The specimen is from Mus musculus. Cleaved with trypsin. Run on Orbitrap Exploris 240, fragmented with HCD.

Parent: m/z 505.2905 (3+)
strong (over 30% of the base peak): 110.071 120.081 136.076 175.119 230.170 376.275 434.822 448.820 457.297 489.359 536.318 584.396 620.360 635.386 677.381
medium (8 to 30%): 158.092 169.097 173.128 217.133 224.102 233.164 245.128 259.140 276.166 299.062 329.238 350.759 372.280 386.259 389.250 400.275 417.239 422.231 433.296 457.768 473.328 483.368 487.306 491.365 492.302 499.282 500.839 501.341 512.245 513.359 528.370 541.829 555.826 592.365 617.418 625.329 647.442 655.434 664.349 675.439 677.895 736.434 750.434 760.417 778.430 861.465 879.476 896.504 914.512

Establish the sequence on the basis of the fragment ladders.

For the precursor at m/z 505.2905 in charge state 3+, the neutral mass is 1512.850 Da.

From a start of water plus a proton (19.018), the y ions read from the C-terminal end:
y1 175.119: +156.101 = R
y2 276.166: +101.047 = T
y3 389.250: +113.084 = L/I
y4 536.318: +147.068 = F
y5 635.386: +99.068 = V
y6 736.434: +101.048 = T
Whole peptide (MH+) minus the last y ion: 777.42 = an unassigned stretch

Reading from the N-terminal end, the b series starts at a proton (1.007):
b2 400.275: +399.268 = tentatively A + V, or G + L/I, after taking off the terminal +229.16, order unknown
b3 457.297: +57.022 = G
b4 620.360: +163.063 = Y
b5 677.381: +57.021 = G
b6 778.430: +101.049 = T
b7 879.476: +101.046 = T

Partial sequence: [gap 399.268]GYGTTVFLTR. Mass does not tell L from I, so L stands for either.

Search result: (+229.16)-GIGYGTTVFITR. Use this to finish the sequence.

399.268 = (+229.16)-GI (calculated 399.268)
Its calculated mass is 1512.850 Da, and the precursor gives 1512.850.

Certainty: secure, 99%
Assigned peaks: immonium F 120.08, immonium Y 136.08, y1-NH3 158.09, y1 175.12, tag ion 230.17, y2-NH3 259.14, y2 276.17, a2 372.28, y3 389.25, b2 400.28, b3 457.30, p-H2O^3+ 499.28, y4 536.32, a4 592.37, b4 620.36, y5 635.39, b5 677.38, y6 736.43, a6 750.43, b6-H2O 760.42, b6 778.43, b7-H2O 861.47, b7 879.48